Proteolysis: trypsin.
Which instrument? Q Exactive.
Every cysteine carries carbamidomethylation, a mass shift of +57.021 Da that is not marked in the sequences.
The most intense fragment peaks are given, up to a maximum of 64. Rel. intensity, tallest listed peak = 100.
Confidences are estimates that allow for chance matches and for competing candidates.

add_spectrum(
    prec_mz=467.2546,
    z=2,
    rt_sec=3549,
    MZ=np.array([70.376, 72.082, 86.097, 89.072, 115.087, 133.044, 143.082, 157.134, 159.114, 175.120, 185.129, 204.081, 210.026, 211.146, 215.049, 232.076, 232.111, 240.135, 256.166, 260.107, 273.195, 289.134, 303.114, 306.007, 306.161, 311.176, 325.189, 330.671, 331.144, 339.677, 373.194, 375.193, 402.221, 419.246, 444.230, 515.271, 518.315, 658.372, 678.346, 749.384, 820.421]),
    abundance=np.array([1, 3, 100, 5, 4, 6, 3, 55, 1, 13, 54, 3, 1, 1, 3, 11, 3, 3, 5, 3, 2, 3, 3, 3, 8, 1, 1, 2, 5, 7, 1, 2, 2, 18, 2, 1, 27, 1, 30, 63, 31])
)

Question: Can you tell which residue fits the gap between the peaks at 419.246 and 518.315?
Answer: The distance between the peaks is 99.069, which fits the residue mass of valine (V), 99.068.

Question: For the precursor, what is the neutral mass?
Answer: 932.495 Da, i.e. (m/z − 1.00728) × 2.

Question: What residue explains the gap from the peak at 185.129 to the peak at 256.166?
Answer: The distance between the peaks is 71.037, which fits the residue mass of alanine (A), 71.037.

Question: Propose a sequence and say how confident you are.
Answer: LAACVIMR (prob. 0.99)

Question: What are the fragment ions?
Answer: 72.082: imm V, 86.097: imm L/I, 115.087: internal-AA-CO, 133.044: imm C(cam), 143.082: internal-AA, 157.134: a2, 175.120: y1, 185.129: b2, 204.081: internal-AC-CO, 232.076: internal-AC, 232.111: internal-CV-CO, 256.166: b3, 260.107: internal-CV, 289.134: y2-NH3, 303.114: internal-AAC, 306.161: y2, 331.144: internal-ACV, 339.677: y5++, 373.194: internal-CVI, 375.193: y6++, 402.221: y3-NH3, 419.246: y3, 444.230: internal-ACVI, 515.271: b5, 518.315: y4, 678.346: y5, 749.384: y6, 820.421: y7

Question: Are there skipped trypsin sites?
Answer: No, none.